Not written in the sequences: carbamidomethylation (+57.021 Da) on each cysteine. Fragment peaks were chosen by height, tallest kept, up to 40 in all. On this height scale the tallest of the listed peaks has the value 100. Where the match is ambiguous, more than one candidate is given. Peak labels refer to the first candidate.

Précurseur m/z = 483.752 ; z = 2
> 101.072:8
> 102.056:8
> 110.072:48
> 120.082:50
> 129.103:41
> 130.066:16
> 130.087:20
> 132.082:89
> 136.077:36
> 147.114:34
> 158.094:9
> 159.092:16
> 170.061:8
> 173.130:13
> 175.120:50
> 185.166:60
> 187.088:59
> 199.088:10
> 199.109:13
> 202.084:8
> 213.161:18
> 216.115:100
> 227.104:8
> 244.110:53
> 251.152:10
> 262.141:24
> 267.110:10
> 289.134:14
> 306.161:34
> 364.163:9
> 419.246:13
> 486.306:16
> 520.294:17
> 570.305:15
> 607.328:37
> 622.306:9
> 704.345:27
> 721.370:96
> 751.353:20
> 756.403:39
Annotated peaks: 147.114 = y1 +K; 262.141 = y2 +D; 227.104 = b2 +PE; 364.163 = b3 +H; 129.103 = y1-18; 130.087 = y1-17; 199.109 = a2; 102.056 = E immonium; 110.072 = H immonium
Top candidate: PEHLLDDK, 50%
Measured neutral mass: 965.489 Da

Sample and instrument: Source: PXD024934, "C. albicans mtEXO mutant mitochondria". Species: Candida albicans. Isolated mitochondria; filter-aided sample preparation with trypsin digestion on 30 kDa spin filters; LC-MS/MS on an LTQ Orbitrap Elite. Proteolysis was carried out with trypsin. Acquired on LTQ Orbitrap Elite with HCD.